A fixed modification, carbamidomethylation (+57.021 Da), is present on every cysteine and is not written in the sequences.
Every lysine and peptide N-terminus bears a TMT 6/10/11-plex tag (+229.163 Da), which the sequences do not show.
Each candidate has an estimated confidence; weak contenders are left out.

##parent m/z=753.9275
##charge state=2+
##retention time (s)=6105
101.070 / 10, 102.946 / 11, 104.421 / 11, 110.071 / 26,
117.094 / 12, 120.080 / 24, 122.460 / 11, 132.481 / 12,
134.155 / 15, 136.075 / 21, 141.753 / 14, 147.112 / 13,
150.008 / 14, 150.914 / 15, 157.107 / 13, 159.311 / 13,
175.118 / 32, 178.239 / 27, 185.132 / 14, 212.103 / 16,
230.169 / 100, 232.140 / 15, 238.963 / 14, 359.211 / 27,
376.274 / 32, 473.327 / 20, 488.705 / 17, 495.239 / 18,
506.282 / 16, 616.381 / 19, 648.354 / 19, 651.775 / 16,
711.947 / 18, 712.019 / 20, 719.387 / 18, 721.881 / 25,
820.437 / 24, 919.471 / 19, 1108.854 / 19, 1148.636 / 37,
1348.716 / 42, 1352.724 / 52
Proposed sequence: EFAAATIQTIGR (confidence 99%)
Modifications: only the fixed ones
Precursor error: -0.0 ppm
Explained intensity: 37%
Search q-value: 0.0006
Species: Felis catus
Order not fixed by the main ion series: I7-I10
Peak labels: 101.07 imm(Q) | 120.08 imm(F) | 157.11 y1-H2O | 175.12 y1 | 230.17 intact tag | 232.14 y2 | 359.21 b1 | 506.28 b2 | 648.35 b4 | 719.39 b5 | 820.44 b6 | 1148.64 y11

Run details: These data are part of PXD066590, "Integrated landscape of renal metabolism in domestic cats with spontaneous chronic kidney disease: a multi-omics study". This one is from Felis catus. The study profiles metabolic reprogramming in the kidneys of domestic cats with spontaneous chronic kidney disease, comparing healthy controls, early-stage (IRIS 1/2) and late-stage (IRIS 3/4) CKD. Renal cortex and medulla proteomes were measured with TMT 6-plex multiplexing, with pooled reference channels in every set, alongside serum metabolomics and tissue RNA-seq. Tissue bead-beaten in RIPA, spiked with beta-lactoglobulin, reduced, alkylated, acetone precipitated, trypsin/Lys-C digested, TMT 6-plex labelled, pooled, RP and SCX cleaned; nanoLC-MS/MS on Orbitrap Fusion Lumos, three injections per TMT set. Experimental condition: material: kidney cortex. The proteins had been digested by trypsin. Run on Orbitrap Fusion Lumos.